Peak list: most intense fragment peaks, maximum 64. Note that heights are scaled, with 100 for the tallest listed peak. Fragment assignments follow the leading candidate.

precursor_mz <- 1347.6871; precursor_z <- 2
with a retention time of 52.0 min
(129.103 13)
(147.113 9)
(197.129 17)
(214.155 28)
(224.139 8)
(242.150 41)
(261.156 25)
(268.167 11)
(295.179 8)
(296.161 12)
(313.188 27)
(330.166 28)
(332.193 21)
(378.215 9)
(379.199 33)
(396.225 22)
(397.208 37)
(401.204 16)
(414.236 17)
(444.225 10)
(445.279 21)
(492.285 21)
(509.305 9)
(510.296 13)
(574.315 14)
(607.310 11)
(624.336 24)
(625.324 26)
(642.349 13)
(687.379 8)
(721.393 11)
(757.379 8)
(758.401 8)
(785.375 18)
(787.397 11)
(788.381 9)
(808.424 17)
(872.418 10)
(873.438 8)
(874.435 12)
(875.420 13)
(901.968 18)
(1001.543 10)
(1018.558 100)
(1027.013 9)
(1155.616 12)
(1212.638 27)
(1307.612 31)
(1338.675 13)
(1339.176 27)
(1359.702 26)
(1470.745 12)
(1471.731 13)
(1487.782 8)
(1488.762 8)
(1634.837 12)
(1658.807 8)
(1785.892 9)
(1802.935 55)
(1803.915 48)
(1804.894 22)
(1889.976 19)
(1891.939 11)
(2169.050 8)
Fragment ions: 147.113 y1 +K | 261.156 y2 +N | 332.193 y3 +A | 445.279 y4 +L | 574.315 y5 +E | 721.393 y6 +F | 808.424 y7 +S | 1018.558 y9 +PL | 1155.616 y10 +H | 1212.638 y11 +G | 1359.702 y12 +F | 1487.782 y13 +Q | 1634.837 y14 +F | 1802.935 y16 +PA | 901.968 y16(2+) | 1889.976 y17 +S | 1027.013 y18(2+) +Y | 242.150 b2 +QL | 313.188 b3 +A | 414.236 b4 +T | 642.349 b6 +LD | 129.103 y1-H2O | 1001.543 y9-NH3 | 1470.745 y13-NH3 | 1785.892 y16-NH3 | 224.139 b2-H2O | 295.179 b3-H2O | 296.161 b3-NH3 | 396.225 b4-H2O | 397.208 b4-NH3 | 509.305 b5-H2O | 510.296 b5-NH3 | 624.336 b6-H2O | 625.324 b6-NH3 | 787.397 b7-H2O | 788.381 b7-NH3 | 874.435 b8-H2O | 875.420 b8-NH3 | 1658.807 b15-H2O | 214.155 a2 | 1338.675 prec-H2O(2+) | 1339.176 prec-NH3(2+) | 330.166 int TLD | 401.204 int ATLD | 444.225 int PAFQ
Peptide candidates: {"QLATLDYSPAFQFGHPLSFELANK": 0.99}
Elemental formula: C126H184N30O36; Calculated mass: 2693.3490 Da; Share of listed intensity explained: 74%; Bonds covered: 19 of 23; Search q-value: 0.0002; Precursor neutral mass: 2693.360 Da; Residues whose order the peaks leave open: Q1-L2, L5-D6, P9-A10, P16-L17

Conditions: The digestion used trypsin. MS/MS acquired on Q Exactive.